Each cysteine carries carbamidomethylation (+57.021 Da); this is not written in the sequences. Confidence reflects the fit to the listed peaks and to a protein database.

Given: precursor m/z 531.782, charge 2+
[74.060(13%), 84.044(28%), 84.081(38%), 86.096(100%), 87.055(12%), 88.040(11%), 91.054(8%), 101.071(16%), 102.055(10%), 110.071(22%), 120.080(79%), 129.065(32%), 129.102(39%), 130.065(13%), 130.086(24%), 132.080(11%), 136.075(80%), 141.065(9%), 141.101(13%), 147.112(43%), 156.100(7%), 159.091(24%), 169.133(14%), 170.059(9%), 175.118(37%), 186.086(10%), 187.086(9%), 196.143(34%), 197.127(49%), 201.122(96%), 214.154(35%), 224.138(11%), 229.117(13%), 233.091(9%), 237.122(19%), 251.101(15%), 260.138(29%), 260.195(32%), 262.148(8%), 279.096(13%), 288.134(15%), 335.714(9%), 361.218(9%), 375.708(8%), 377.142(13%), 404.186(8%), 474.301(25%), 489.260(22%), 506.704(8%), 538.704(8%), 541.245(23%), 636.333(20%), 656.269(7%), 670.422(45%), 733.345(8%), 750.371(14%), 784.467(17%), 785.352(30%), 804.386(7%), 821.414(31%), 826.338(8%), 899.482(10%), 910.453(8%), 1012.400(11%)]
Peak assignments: {"86.10": "imm(L/I)", "120.08": "imm(F)", "147.11": "y1", "129.10": "y1-H2O", "84.08": "imm(K-NH3)", "214.15": "a2", "260.20": "y2", "821.41": "y8", "785.35": "b8-H2O", "84.04": "imm(Q-NH3)", "130.09": "y1-NH3", "489.26": "y5", "636.33": "y6", "101.07": "a1", "750.37": "y7", "377.14": "int(FGGD)", "87.06": "imm(N)", "224.14": "b2-H2O", "88.04": "imm(D)", "733.35": "y7-NH3", "804.39": "y8-NH3"}
Top candidate: QIANFGGDIK (prob. 99%)
Molecular formula: C47H75N13O15
Calculated monoisotopic mass: 1061.5506 Da
Matched intensity: 43%
Bond coverage: 6 of 9
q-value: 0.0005
From protein: PLS3 (MEDL_23495, A0A8S3RSA0)
Position in protein: 97-106
Species: Mytilus edulis
Precursor neutral mass: 1061.549 Da
Order not fixed by the main ion series: Q1-I2, G6-D8

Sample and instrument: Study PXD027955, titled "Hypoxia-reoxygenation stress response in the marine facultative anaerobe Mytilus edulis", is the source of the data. organism=Mytilus edulis. Sample details: material: digestive gland mitochondria; extract: phosphoprotein enrichment; treatment: hypoxia-reoxygenation (10 min anoxia, 15 min reoxygenation). The sample was digested using trypsin. The data come from Q Exactive.